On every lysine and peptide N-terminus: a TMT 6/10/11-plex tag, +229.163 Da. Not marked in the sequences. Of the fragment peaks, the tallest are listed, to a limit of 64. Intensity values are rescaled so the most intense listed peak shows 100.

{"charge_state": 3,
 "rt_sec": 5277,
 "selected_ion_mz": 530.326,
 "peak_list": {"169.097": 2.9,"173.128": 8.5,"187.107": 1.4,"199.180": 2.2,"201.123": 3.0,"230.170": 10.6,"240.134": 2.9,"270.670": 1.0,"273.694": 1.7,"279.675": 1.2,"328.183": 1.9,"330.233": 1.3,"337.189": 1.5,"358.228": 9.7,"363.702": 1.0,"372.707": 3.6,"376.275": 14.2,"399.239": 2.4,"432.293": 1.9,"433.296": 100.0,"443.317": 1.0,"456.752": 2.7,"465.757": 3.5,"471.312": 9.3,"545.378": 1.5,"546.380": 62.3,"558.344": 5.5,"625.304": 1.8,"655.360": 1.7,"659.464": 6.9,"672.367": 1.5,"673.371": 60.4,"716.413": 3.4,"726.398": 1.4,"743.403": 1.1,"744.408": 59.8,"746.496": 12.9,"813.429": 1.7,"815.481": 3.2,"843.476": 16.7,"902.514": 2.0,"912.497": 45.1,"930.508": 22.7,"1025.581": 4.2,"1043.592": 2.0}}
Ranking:
#1 QLSDAVSIIGK 0.99
Modified residues: only the fixed ones
Cleavages seen: 10 of 10
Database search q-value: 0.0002
Neutral mass: 1587.956 Da
Residues whose order the peaks leave open: none
Fragment ions: VS-H2O internal = 169.097; LS-CO internal = 173.128; VS internal = 187.107; LS internal = 201.123; tag ion = 230.170; y3++ = 273.694; y4++ = 330.233; b1 = 358.228; y1 = 376.275; y2 = 433.296; a2 = 443.317; b2 = 471.312; y3 = 546.380; b3 = 558.344; b4-H2O = 655.360; y4 = 659.464; b4 = 673.371; a5 = 716.413; b5-H2O = 726.398; b5 = 744.408; y5 = 746.496; a6 = 815.481; b6 = 843.476; a7 = 902.514; b7-H2O = 912.497; b7 = 930.508; b8-H2O = 1025.581; b8 = 1043.592

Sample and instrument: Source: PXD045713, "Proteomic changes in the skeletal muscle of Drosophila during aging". Sample from Drosophila melanogaster. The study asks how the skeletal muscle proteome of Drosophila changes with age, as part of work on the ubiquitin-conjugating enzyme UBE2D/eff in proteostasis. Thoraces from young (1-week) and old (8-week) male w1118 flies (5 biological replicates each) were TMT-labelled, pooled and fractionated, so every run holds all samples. Sample details: run type: fraction series; strain: w1118; material: thorax (skeletal muscle), male; mixed conditions: age 1 week and 8 weeks; fraction: 2. The digest was prepared with trypsin. Instrument used: Orbitrap Fusion. Fragmentation used: HCD.